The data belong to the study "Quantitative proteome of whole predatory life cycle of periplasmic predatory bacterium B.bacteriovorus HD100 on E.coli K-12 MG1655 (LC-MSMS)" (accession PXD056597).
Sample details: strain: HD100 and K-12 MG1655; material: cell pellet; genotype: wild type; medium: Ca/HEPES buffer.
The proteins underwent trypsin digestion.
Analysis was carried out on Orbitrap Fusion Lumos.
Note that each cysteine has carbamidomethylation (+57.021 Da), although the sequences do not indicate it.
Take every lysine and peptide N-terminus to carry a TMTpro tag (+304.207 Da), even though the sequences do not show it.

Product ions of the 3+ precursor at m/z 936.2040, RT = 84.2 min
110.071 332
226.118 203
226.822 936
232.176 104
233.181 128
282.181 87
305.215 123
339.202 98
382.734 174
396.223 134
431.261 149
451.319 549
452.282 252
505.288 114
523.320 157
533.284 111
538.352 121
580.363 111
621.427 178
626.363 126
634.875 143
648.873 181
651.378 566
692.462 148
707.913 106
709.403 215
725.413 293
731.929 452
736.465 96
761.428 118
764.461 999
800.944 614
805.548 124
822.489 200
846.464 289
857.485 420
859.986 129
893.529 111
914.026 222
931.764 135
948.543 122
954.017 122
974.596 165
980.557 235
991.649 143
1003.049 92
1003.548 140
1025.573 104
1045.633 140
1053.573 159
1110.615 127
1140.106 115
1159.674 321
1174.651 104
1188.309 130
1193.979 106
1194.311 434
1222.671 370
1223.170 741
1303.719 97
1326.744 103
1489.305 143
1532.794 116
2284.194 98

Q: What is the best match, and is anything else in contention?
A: FKPSSTGTADLISALEEK (firm, 99%)

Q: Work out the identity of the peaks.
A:
* 800.944 = b10²⁺
* 451.319 = y1
* 857.485 = b11²⁺
* 452.282 = b1
* 980.557 = y6
* 914.026 = b12²⁺
* 709.403 = y3
* 822.489 = y4
* 648.873 = b7-NH3²⁺
* 305.215 = intact tag
* 948.543 = b13-H2O²⁺
* 893.529 = y5
* 580.363 = y2
* 707.913 = b8²⁺

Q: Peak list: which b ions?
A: b1, b8, b10, b11 and b12.

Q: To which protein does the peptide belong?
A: Glutamate-ammonia-ligase adenylyltransferase (glnE, Q6MRB3), residues 674 to 691.

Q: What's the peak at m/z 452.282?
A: Ion b1 is the peak at m/z 452.282: the first residue (F), charge 1+.

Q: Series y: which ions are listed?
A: y1, y2, y3, y4, y5 and y6.